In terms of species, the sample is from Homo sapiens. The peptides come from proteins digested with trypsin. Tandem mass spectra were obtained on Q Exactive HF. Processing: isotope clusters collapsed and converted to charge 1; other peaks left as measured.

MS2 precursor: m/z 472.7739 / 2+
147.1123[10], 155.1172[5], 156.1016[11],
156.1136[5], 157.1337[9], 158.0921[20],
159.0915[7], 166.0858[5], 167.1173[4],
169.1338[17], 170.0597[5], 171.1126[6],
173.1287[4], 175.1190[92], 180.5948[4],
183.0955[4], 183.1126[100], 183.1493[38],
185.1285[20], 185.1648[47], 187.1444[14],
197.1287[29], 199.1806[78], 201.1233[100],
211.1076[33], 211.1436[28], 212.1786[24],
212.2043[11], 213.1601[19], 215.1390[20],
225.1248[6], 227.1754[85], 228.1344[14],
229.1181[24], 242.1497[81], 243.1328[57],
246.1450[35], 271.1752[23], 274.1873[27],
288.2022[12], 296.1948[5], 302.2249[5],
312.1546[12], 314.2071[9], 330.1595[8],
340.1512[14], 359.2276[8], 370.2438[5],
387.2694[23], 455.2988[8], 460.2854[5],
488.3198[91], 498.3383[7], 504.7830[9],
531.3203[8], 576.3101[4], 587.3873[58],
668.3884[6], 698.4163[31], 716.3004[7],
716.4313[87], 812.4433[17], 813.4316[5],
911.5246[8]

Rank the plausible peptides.
1) EVEVTLVR: 0.99

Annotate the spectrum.
175.1190 y1
274.1873 y2
387.2694 y3
488.3198 y4
587.3873 y5
716.4313 y6
229.1181 b2
158.0921 y1-NH3
370.2438 y3-NH3
698.4163 y6-H2O
211.1076 b2-H2O
340.1512 b3-H2O
201.1233 a2
296.1948 internal VTL-H2O
314.2071 internal VTL

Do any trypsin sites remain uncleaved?
Count: 0.

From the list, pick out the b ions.
b2.

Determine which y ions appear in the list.
y1, y2, y3, y4, y5 and y6.

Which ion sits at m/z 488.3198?
The peak at m/z 488.3198 is y4: the last 4 residues (TLVR), charge 1+.